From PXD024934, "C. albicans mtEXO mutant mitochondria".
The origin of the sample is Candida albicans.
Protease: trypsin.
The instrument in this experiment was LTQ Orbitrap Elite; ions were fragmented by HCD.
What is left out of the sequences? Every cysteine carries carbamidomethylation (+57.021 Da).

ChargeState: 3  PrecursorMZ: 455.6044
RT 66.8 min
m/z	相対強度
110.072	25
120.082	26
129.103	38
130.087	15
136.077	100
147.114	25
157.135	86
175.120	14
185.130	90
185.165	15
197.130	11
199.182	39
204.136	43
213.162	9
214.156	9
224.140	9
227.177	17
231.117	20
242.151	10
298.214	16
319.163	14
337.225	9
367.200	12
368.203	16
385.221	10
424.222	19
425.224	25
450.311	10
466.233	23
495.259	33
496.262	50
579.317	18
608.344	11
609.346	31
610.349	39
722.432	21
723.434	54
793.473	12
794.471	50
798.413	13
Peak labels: 147.114: y(1) +K, 385.221: y(3) +TH, 798.413: y(7), 242.151: b(2) +QL, 129.103: y(1)-H2O, 130.087: y(1)-NH3, 610.349: y(11)-NH3++, 224.140: b(2)-H2O, 337.225: b(3)-H2O, 450.311: b(4)-H2O, 214.156: a(2), 110.072: immonium H
Best candidate: QLIIVANDITHK
Est. probability: 0.90
PTMs: none
Elemental formula: C61H105N17O18
Theoretical neutral mass: 1363.7823 Da
Precursor mass error: +6.6 ppm
Matched intensity: 19%
Protein: Acetyl-CoA carboxylase (ACC1, A0A1D8PRR7)
Position in protein: 1620-1631
Protein's organism: Candida albicans
Residues whose order the peaks leave open: Q1-L2, I3-V5, A6-I9, T10-H11